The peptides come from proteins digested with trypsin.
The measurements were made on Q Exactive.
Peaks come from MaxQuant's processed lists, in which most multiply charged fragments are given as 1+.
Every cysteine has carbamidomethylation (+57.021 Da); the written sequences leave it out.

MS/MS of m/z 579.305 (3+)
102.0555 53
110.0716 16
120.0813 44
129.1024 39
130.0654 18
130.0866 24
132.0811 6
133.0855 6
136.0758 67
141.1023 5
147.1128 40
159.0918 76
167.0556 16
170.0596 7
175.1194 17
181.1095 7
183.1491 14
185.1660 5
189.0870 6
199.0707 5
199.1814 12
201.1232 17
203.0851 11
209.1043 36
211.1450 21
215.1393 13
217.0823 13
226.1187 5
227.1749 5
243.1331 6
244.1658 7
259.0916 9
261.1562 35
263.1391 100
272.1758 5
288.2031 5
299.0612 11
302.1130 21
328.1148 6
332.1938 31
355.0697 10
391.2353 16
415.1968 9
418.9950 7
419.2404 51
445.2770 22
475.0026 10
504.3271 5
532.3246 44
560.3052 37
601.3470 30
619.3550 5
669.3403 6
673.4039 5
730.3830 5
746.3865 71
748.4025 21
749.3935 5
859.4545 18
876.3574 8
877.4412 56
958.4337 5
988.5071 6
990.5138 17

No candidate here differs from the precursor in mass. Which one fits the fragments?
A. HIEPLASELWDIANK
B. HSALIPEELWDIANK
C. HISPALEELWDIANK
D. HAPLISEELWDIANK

HAPLISEELWDIANK, labeled D.

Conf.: 0.99
Fragment ions: 102.06 (immonium E), 110.07 (immonium H), 129.10 (y1-H2O), 130.09 (y1-NH3), 147.11 (y1), 159.09 (immonium W), 181.11 (a2), 183.15 (internal PL-CO), 189.09 (internal SE-CO), 199.07 (internal SE-H2O), 199.18 (internal LI-CO), 201.12 (internal IS), 209.10 (b2), 211.15 (internal PL), 215.14 (internal EL-CO), 217.08 (internal SE), 227.17 (internal LI), 243.13 (internal EL), 259.09 (internal EE), 261.16 (y2), 302.11 (internal WD), 332.19 (y3), 415.20 (internal LWD), 419.24 (b4), 445.28 (y4), 504.33 (a5), 532.32 (b5), 560.31 (y5), 601.35 (b6-H2O), 619.36 (b6), 730.38 (b7-H2O), 746.39 (y6), 748.40 (b7), 859.45 (y7), 877.44 (b8), 988.51 (y8), 990.51 (b9)